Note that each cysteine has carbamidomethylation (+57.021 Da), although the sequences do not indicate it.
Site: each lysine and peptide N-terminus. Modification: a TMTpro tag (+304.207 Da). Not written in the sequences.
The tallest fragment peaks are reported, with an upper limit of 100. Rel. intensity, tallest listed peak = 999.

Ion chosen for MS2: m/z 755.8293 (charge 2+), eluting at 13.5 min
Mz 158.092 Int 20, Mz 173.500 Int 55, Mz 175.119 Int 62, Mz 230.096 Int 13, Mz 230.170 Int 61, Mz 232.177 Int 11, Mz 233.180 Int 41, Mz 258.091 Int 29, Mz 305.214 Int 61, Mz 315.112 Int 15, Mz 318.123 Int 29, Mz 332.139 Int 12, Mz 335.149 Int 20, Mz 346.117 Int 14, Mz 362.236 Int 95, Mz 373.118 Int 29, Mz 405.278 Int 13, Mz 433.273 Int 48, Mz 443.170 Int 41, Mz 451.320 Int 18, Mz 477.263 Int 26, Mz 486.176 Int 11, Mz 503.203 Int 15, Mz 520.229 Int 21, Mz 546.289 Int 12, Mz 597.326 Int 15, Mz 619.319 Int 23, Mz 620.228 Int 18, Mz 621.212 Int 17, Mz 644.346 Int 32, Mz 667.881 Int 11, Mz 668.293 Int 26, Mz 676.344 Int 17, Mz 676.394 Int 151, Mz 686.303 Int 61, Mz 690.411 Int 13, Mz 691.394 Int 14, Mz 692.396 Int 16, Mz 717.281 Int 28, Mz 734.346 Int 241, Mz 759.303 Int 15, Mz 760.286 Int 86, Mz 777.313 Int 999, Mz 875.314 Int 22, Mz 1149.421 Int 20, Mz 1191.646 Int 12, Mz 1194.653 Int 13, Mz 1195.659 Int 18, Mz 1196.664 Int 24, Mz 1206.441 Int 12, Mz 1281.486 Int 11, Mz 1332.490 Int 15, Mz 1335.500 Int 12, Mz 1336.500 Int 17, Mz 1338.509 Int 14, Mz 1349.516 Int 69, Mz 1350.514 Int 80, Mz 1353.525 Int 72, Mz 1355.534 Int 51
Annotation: 175.119 -> y1 +R, 335.149 -> y2 +C, 520.229 -> y4 +GQ, 777.313 -> y6 +PC, 1149.421 -> y9 +PCD, 362.236 -> b1 +G, 619.319 -> b3 +PC, 734.346 -> b4 +D, 158.092 -> y1-NH3, 318.123 -> y2-NH3, 503.203 -> y4-NH3, 760.286 -> y6-NH3, 875.314 -> y7-NH3, 230.096 -> int. PC-CO, 258.091 -> int. PC, 315.112 -> int. PCG, 346.117 -> int. CGQ, 373.118 -> int. PCD, 443.170 -> int. PCGQ, 305.214 -> intact tag
Possible peptides: {"GPCDPCGQCR": "99%"}
Calculated mass: 1509.6447 Da; Precursor error: -0.5 ppm; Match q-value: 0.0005; Protein's organism: Rattus norvegicus; Residues whose order the peaks leave open: P2-C3, P5-C6, G7-Q8

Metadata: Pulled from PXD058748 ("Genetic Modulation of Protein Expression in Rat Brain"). The sample material stems from Rattus norvegicus. Protease: trypsin. These are HCD spectra acquired on Orbitrap Fusion.